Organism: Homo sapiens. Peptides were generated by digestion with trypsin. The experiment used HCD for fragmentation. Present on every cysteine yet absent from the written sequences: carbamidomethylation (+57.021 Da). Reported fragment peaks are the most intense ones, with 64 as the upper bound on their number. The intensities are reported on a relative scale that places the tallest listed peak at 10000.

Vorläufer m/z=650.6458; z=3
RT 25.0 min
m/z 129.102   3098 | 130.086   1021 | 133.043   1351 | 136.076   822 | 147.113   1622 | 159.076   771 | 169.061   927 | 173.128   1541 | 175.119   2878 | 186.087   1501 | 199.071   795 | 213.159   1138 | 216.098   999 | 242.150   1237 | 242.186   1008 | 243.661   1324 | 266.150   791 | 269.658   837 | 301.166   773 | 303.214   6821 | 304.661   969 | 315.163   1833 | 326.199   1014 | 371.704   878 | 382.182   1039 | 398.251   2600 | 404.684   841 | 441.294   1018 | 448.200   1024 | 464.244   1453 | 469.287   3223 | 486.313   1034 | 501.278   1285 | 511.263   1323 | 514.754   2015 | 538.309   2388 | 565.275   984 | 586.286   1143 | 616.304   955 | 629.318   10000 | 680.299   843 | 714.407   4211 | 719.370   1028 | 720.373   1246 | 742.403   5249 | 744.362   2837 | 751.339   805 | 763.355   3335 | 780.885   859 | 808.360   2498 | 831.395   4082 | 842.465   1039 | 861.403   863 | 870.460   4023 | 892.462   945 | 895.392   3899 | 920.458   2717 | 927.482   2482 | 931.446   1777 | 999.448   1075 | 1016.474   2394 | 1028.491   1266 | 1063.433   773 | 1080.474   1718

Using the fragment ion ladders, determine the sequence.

At charge 3+, a precursor m/z of 650.6458 gives a neutral mass of 1948.916 Da.

Take water plus a proton (19.018) as the start and read the y series from the C-terminus:
y1 175.119: +156.101 = R
y2 303.214: +128.095 = K
y4 565.275: +262.061 = possibly D + M(+15.99), or M + M
y5 680.299: +115.024 = D
y6 751.339: +71.040 = A
y7 808.360: +57.021 = G
y8 895.392: +87.032 = S
y10 1080.474: +185.082 = possibly A + N, or G + Q
Mass difference, last y ion to MH+: 869.45 = a stretch of undetermined residues

b series from the N-terminal end, starting value H+ (1.007):
b ion 398.251: +397.244 = a stretch of undetermined residues
b ion 469.287: +71.036 = A
b ion 629.318: +160.031 = C(+57.02)
b ion 742.403: +113.085 = L/I
b ion 870.460: +128.057 = Q
b ion 927.482: +57.022 = G

b 927.482 plus y 895.392 differs from the neutral mass plus two protons by 128.06 = Q

Sequence with mass gaps: [gap 397.244]ACLQGQSGAD[gap 262.061]KR. L = Leu or Ile.

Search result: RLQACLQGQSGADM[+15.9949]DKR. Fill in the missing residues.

- RLQ: calculated 397.244, observed 397.244
- M[+15.9949]D: calculated 262.062, observed 262.061
Whole peptide: calculated 1948.921 Da, measured 1948.916.

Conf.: confident, 99%
Ion assignments: {"133.043": "immonium C(cam)", "175.119": "y1", "186.087": "int QG", "216.098": "int QS", "242.150": "int LQ", "303.214": "y2", "315.163": "b5(2+)", "371.704": "b6(2+)", "398.251": "b3", "404.684": "y7(2+)", "441.294": "a4", "448.200": "y8(2+)", "464.244": "b8(2+)", "469.287": "b4", "501.278": "y4-CH4SO", "565.275": "y4", "616.304": "y5-CH4SO", "629.318": "b5", "680.299": "y5", "714.407": "a6", "742.403": "b6", "744.362": "y7-CH4SO", "751.339": "y6", "808.360": "y7", "831.395": "y8-CH4SO", "842.465": "a7", "870.460": "b7", "895.392": "y8", "927.482": "b8", "1016.474": "y10-CH4SO", "1080.474": "y10"}